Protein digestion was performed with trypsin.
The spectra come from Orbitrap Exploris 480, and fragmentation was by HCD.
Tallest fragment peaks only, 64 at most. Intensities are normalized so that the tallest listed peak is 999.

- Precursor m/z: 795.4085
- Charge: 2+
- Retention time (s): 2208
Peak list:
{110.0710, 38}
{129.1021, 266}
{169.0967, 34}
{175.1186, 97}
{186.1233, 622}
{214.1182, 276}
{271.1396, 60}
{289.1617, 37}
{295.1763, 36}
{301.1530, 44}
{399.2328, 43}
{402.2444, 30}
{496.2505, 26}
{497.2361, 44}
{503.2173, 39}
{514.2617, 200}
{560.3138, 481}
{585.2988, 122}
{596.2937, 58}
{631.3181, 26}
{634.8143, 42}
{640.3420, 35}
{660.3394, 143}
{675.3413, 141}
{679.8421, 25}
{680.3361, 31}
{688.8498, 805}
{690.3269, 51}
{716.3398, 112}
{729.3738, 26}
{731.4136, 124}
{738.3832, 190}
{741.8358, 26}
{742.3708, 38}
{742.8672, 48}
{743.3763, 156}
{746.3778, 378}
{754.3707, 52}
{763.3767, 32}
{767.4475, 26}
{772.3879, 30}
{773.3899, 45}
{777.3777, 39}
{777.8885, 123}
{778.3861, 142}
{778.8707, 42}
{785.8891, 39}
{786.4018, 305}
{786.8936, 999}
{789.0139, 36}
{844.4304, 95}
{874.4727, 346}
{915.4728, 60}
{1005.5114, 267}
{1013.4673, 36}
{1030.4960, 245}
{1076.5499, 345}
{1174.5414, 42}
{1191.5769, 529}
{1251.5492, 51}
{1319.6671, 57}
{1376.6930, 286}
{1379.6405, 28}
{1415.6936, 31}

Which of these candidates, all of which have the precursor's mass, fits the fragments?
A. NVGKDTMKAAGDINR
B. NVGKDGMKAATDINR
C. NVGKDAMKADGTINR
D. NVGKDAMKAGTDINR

(C)
In terms of matched b and y ions, the counts are 16 for A, 16 for B, 26 for C and 24 for D.

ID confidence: high
Annotated peaks: 175.1186 is y1, 289.1617 is y2, 402.2444 is y3, 560.3138 is y5, 675.3413 is y6, 746.3778 is y7, 874.4727 is y8, 1005.5114 is y9, 1076.5499 is y10, 1191.5769 is y11, 596.2937 is y11++, 1319.6671 is y12, 660.3394 is y12++, 1376.6930 is y13, 688.8498 is y13++, 738.3832 is y14++, 214.1182 is b2, 271.1396 is b3, 399.2328 is b4, 514.2617 is b5, 585.2988 is b6, 716.3398 is b7, 844.4304 is b8, 915.4728 is b9, 1030.4960 is b10, 1415.6936 is b14, 1174.5414 is y11-NH3, 679.8421 is y13-H2O++, 680.3361 is y13-NH3++, 729.3738 is y14-H2O++, 496.2505 is b5-H2O, 497.2361 is b5-NH3, 1013.4673 is b10-NH3, 186.1233 is a2, 786.4018 is prec-H2O++, 786.8936 is prec-NH3++